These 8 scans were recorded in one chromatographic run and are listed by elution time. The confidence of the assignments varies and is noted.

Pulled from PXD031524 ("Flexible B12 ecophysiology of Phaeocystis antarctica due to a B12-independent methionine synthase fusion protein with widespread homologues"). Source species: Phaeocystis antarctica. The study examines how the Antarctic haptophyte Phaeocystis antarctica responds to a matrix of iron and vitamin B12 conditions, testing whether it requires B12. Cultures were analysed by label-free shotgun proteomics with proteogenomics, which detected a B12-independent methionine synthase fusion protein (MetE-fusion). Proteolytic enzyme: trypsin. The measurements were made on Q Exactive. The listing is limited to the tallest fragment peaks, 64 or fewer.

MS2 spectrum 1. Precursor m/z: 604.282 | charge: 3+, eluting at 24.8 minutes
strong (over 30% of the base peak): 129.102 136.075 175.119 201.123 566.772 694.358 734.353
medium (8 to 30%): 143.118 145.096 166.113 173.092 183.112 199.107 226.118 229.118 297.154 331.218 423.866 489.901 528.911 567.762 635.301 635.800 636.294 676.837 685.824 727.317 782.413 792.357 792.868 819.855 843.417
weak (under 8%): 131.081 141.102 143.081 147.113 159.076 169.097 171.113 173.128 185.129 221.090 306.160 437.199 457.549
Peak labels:
- y1, 175.12
- y2, 331.22
- y2(2+), 166.11
- y10(2+), 566.77
- y11(2+), 635.30
- y12(2+), 685.82
- y13(2+), 734.35
- y13(3+), 489.90
- b2, 229.12
- a2, 201.12
- int AA, 143.08
- int PT-CO, 171.11
- int PT, 199.11
- y11(2+) M+1, 635.80
Suggested sequence: DLDPTHAEAANETDRR
Confidence in the match: probable
Other contenders: none
Calculated monoisotopic mass: 1809.8242 Da; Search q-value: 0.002; From protein: S1 motif domain-containing protein (PANT1444_LOCUS20437, A0A7S0I4F2); Order taken from the database: D1-L2, A7-D14

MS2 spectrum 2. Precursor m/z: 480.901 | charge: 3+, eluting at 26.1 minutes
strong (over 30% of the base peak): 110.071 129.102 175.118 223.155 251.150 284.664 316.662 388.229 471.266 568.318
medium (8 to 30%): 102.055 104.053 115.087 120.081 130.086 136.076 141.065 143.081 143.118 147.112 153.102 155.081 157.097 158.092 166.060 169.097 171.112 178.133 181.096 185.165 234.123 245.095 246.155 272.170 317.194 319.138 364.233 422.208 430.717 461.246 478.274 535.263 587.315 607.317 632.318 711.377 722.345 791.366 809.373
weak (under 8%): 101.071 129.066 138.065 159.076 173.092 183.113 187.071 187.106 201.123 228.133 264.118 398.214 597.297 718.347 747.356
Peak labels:
- y1, 175.12
- y2, 246.16
- y3, 317.19
- y4, 388.23
- y5, 535.26
- y6, 632.32
- y6(2+), 316.66
- b2, 251.15
- b3, 364.23
- b4, 478.27
- b5, 607.32
- b6, 722.35
- b7, 809.37
- y1-NH3, 158.09
- y5-CH4SO, 471.27
- y6-CH4SO, 568.32
- y6-CH4SO(2+), 284.66
- b4-NH3, 461.25
- b7-H2O, 791.37
- a2, 223.16
- int AA-CO, 115.09
- int AA, 143.08
- int IN, 228.13
- int PM[+15.9949], 245.10
- imm E, 102.06
- imm M, 104.05
- imm H, 110.07
Suggested sequence: LHINEDSPM[+15.9949]AAAR
Confidence in the match: secure
Other contenders: none
Calculated monoisotopic mass: 1439.6827 Da; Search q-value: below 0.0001; From protein: Uncharacterized protein (PANT1444_LOCUS14545, A0A7S0HRI2); Order taken from the database: L1-H2

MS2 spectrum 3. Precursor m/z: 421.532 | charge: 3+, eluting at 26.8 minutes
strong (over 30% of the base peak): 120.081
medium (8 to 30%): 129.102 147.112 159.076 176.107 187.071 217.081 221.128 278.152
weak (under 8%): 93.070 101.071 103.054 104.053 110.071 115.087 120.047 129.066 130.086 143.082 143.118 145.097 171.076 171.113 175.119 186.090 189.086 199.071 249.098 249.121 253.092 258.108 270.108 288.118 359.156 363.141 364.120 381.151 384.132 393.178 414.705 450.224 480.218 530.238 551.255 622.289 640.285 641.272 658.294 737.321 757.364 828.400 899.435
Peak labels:
- y1, 147.11
- y2, 278.15
- y3, 393.18
- y4, 530.24
- y5, 658.29
- y6, 757.36
- y7, 828.40
- y7(2+), 414.71
- y8, 899.44
- y8(2+), 450.22
- b2, 249.12
- y1-H2O, 129.10
- y1-NH3, 130.09
- y5-H2O, 640.29
- y5-NH3, 641.27
- a2, 221.13
- int AA-CO, 115.09
- int AA, 143.08
- int AV-CO, 143.12
- int DA-CO, 159.08
- int AV, 171.11
- int DA, 187.07
- int TD-CO, 189.09
- int TD-H2O, 199.07
- int TD, 217.08
- int HD, 253.09
- int DAA, 258.11
- int TDA-H2O, 270.11
- int TDA, 288.12
- int TDAA, 359.16
- int QHD, 381.15
- int HDM, 384.13
- int VQHD, 480.22
- imm Q, 101.07
- imm M, 104.05
- imm H, 110.07
- imm F, 120.08
Suggested sequence: FTDAAVQHDMK
Confidence in the match: secure
Other contenders: none
Calculated monoisotopic mass: 1261.5761 Da; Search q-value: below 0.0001; From protein: Uncharacterized protein (PANT1444_LOCUS8548, A0A7S0EII7); Order taken from the database: F1-T2

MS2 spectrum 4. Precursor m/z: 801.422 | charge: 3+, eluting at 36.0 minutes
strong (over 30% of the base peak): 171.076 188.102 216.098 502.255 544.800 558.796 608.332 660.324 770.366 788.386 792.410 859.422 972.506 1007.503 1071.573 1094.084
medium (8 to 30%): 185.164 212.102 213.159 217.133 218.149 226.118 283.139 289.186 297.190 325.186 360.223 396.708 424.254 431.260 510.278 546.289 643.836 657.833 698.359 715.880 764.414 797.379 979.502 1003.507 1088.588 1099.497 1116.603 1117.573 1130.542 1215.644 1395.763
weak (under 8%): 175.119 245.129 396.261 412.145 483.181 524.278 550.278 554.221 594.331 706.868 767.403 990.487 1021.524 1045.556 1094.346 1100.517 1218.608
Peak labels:
- y2, 218.15
- y3, 289.19
- y4, 360.22
- y5, 431.26
- y6, 546.29
- y7, 660.32
- y8, 788.39
- y9, 859.42
- y10, 972.51
- y11, 1071.57
- y15, 1395.76
- y21(2+), 1045.56
- y22(2+), 1094.08
- b2, 216.10
- b9, 1007.50
- b12, 1218.61
- b14(2+), 715.88
- y8-H2O, 770.37
- b9-NH3, 990.49
- b13-NH3(2+), 657.83
- b14-H2O(2+), 706.87
- a2, 188.10
- a9, 979.50
- int IV-CO, 185.16
- int PGG, 212.10
- int IV, 213.16
- int PQ, 226.12
- int PGQ, 283.14
- int PGGI, 325.19
- int PGGIV, 424.25
- int PQQR, 510.28
Suggested sequence: NTPQQRPGQPGGIVLAQNDAAAAK
Confidence in the match: secure
Other contenders: none
Calculated monoisotopic mass: 2401.2462 Da; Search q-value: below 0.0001; From protein: Uncharacterized protein (PANT1444_LOCUS11823, A0A7S0EQE2); Order taken from the database: N1-T2, Q4-Q9, P10-G12, A23-K24

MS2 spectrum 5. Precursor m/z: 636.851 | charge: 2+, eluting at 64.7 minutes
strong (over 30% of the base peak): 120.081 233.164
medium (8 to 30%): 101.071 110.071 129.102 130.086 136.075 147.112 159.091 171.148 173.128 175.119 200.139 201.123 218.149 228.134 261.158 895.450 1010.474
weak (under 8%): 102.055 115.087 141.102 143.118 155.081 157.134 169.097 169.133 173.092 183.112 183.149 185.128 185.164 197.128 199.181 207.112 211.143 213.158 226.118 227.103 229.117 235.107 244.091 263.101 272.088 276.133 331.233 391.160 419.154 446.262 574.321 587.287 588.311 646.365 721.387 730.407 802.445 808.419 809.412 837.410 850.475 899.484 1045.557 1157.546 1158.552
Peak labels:
- y1, 147.11
- y5, 588.31
- y7, 802.45
- y10, 1045.56
- b2, 228.13
- y1-H2O, 129.10
- y1-NH3, 130.09
- a2, 200.14
- imm W, 159.09
Suggested sequence: NIATAITPSAWK
Confidence in the match: probable
Other contenders: none
Calculated monoisotopic mass: 1271.6874 Da; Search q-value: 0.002; From protein: AB hydrolase-1 domain-containing protein (PANT1444_LOCUS14426, A0A7S0HTZ8); Order taken from the database: N1-I2, A3-A5, I6-T7, P8-W11

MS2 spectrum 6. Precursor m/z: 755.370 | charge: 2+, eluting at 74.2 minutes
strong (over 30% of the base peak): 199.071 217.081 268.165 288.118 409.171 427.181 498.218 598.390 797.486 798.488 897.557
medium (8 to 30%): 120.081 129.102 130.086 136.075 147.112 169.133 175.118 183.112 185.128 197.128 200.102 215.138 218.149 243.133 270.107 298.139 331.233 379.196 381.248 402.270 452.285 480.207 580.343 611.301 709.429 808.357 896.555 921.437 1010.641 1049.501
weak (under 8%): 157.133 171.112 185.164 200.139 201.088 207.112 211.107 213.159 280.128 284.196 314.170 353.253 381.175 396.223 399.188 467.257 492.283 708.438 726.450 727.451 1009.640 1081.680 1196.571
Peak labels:
- y1, 175.12
- y6, 808.36
- y7, 921.44
- y8, 1049.50
- y9, 1196.57
- b2, 243.13
- b3, 314.17
- a2, 215.14
- imm F, 120.08
Suggested sequence: ELAFQINNEFER
Confidence in the match: probable
Other contenders: none
Calculated monoisotopic mass: 1508.7260 Da; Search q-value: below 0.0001; Order taken from the database: E1-L2, N7-E11

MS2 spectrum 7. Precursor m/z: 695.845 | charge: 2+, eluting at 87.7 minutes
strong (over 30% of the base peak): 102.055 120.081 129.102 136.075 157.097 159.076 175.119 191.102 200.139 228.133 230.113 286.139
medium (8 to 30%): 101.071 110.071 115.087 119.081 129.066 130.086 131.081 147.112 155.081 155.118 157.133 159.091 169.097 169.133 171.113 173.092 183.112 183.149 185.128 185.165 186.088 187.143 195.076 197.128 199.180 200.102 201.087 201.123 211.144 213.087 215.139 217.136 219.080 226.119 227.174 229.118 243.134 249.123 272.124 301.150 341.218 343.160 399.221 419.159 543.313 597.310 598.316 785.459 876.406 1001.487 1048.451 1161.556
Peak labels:
- y2, 191.10
- b2, 157.10
- b3, 286.14
- b4, 399.22
- b10, 1001.49
- y2-H2O, 173.09
- y3-H2O, 230.11
- y4-H2O, 301.15
- a2, 129.10
- int AAG, 200.10
- int AAE, 272.12
- int AAEA, 343.16
- int M[+15.9949]AAE, 419.16
- imm E, 102.06
Suggested sequence: GVELLM[+15.9949]AAEAAAGTA
Confidence in the match: probable
Other contenders: none
Calculated monoisotopic mass: 1389.6810 Da; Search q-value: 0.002; From protein: Phosphagen kinase C-terminal domain-containing protein (PANT1444_LOCUS3469, A0A6T7PQ97); Order taken from the database: G1-V2, L5-A10, A11-G13, T14-A15

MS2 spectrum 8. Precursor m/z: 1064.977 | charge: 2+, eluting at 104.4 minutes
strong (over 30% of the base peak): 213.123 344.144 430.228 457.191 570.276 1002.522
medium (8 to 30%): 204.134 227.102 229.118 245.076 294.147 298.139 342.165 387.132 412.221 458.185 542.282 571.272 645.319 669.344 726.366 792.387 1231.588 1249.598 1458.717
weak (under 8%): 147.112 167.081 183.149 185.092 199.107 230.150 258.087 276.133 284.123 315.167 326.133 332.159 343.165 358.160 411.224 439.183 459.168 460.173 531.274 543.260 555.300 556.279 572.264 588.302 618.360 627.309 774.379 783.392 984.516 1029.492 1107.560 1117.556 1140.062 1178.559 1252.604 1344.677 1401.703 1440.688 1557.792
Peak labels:
- y6, 618.36
- y10, 1178.56
- y11, 1249.60
- y11-H2O, 1231.59
- y12-H2O, 1344.68
Suggested sequence: EQYGC[+57.0215]EIAC[+57.0215]WVDSIGSVR
Confidence in the match: uncertain
Other contenders: none